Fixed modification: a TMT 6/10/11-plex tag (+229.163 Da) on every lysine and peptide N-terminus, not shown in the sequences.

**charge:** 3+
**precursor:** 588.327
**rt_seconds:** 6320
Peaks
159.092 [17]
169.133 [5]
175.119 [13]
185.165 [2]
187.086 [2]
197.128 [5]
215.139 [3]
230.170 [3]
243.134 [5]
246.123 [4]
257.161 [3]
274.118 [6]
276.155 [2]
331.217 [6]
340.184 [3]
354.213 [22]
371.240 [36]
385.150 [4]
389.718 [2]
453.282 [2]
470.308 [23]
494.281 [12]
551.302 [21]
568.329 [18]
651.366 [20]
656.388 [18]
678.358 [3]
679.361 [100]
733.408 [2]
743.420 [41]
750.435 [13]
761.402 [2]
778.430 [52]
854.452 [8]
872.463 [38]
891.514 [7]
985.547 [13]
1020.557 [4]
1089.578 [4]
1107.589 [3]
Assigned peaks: y1 (175.12), y3 (371.24), y4 (470.31), y5 (656.39), y6 (743.42), y7 (872.46), y8 (985.55), b1 (331.22), b2 (494.28), b3 (551.30), b4 (679.36), b5 (778.43), b6 (891.51), b7 (1020.56), b8 (1107.59), y2-17 (257.16), y3-17 (354.21), y4-17 (453.28), y7-18 (854.45), b5-17 (761.40), b8-18 (1089.58), a4 (651.37), a5 (750.44), int(VP-28) (169.13), int(VP) (197.13), int(LE-28) (215.14), int(LE) (243.13), int(SW-28) (246.12), int(SW) (274.12), imm. W (159.09), intact tag (230.17)
First choice: TYGQVLESWVPVR
Estimated probability: 99%
Molecular formula: C79[13C]4H128N19[15N]O22
Share of listed intensity explained: 93%
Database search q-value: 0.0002
Protein: NADH dehydrogenase [ubiquinone] 1 subunit C2 (ND-B14.5B, Q9VQM2)
Organism: Drosophila melanogaster
Precursor neutral mass: 1761.959 Da

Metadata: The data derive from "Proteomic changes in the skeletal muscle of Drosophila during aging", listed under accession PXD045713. Source organism: Drosophila melanogaster. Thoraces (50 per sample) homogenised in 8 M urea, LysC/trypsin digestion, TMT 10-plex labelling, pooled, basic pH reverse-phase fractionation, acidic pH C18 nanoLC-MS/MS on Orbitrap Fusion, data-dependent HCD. Sample conditions: run type: fraction series; strain: w1118; material: thorax (skeletal muscle), male; mixed conditions: age 1 week and 8 weeks; fraction: 2. Digestion: trypsin. Recorded with HCD fragmentation (instrument: Orbitrap Fusion).